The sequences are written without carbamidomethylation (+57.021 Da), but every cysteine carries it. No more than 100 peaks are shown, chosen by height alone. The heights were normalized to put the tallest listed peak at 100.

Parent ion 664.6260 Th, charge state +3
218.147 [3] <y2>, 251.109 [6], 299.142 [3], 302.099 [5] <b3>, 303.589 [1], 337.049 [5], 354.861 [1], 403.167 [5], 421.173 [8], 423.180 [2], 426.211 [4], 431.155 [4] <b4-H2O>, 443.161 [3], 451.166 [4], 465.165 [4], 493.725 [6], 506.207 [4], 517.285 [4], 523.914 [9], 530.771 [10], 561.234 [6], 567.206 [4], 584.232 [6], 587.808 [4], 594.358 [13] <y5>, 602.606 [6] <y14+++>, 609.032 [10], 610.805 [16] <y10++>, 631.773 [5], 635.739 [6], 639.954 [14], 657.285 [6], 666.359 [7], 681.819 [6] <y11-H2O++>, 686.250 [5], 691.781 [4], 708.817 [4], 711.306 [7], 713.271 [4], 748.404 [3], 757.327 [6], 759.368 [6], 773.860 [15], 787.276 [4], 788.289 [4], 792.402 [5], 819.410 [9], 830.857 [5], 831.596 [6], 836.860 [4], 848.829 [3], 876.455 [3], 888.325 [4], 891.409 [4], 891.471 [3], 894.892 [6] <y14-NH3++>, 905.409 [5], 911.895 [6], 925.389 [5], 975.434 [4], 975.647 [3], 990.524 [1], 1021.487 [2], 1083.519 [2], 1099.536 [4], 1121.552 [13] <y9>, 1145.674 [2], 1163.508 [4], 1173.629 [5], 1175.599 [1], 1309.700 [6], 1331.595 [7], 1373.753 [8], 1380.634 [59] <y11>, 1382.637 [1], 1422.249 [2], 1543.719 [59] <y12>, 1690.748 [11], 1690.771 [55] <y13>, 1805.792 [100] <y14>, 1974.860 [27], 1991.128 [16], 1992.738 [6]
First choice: GEDFYCVTCHETKFAK
How sure: 99%
PTMs: only the fixed ones
Mass error: +0.4 ppm
Backbone bonds with an ion: 8 of 15
Source protein: Four and a half LIM domains protein 1 (FHL1, Q13642)
Location: 145-160
Organism: Homo sapiens
Precursor neutral mass: 1990.856 Da

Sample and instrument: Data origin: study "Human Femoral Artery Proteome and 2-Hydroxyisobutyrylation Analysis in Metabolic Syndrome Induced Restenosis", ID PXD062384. The biological source of the sample is Homo sapiens. Protease: trypsin. The spectra were recorded on timsTOF Pro. Charge deconvolution was applied to those fragments whose charge was readable.